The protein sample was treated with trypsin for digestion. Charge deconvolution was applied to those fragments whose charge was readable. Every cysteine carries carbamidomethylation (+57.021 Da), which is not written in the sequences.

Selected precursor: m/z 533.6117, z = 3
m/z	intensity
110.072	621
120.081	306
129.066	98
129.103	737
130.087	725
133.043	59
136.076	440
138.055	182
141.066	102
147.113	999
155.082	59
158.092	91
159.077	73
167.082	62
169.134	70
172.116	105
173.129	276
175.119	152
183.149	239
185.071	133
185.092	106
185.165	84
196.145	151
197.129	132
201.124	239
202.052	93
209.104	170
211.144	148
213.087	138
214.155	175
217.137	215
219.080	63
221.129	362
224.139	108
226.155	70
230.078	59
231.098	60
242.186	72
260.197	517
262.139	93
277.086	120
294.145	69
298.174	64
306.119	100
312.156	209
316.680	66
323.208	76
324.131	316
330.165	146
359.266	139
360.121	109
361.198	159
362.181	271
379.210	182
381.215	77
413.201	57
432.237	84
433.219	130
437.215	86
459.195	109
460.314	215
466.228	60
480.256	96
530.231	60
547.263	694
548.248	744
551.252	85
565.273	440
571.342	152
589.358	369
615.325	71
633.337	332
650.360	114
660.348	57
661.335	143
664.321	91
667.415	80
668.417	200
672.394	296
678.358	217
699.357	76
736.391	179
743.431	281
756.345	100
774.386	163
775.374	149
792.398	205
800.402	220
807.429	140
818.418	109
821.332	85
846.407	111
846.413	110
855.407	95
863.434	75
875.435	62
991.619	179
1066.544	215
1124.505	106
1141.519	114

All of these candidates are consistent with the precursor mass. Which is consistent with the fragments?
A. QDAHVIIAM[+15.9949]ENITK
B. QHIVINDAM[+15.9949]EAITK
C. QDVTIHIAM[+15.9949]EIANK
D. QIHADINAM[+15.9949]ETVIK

The answer is D. Ion types: b and y; matched: 3 for A, 2 for B, 4 for C and 12 for D.

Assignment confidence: confident, 99%
Peaks accounted for:
m/z 147.113: y(1)
m/z 548.248: b(5)-NH3
m/z 129.103: y(1)-H2O
m/z 130.087: y(1)-NH3
m/z 547.263: b(5)-H2O
m/z 110.072: immonium H
m/z 260.197: y(2)
m/z 565.273: b(5)
m/z 589.358: y(5)
m/z 324.131: internal HAD
m/z 672.394: y(6)-CH4SO
m/z 743.431: y(7)-CH4SO
m/z 173.129: internal TV-CO
m/z 362.181: b(3)-NH3
m/z 201.124: internal TV
m/z 678.358: b(6)
m/z 460.314: y(4)
m/z 312.156: internal ETV-H2O
m/z 792.398: b(7)
m/z 379.210: b(3)
m/z 736.391: y(6)
m/z 214.155: a(2)
m/z 209.104: internal HA
m/z 774.386: b(7)-H2O
m/z 361.198: b(3)-H2O
m/z 571.342: y(5)-H2O
m/z 775.374: b(7)-NH3
m/z 330.165: internal ETV
m/z 661.335: b(6)-NH3
m/z 807.429: y(7)
m/z 359.266: y(3)
m/z 213.087: internal ET-H2O
m/z 433.219: b(4)-NH3
m/z 277.086: internal M[+15.9949]E
m/z 650.360: a(6)
m/z 846.413: b(8)-NH3
m/z 224.139: b(2)-H2O
m/z 437.215: internal IHAD
m/z 432.237: b(4)-H2O
m/z 863.434: b(8)
m/z 242.186: y(2)-H2O
m/z 219.080: internal AM[+15.9949]
m/z 231.098: internal ET
m/z 660.348: b(6)-H2O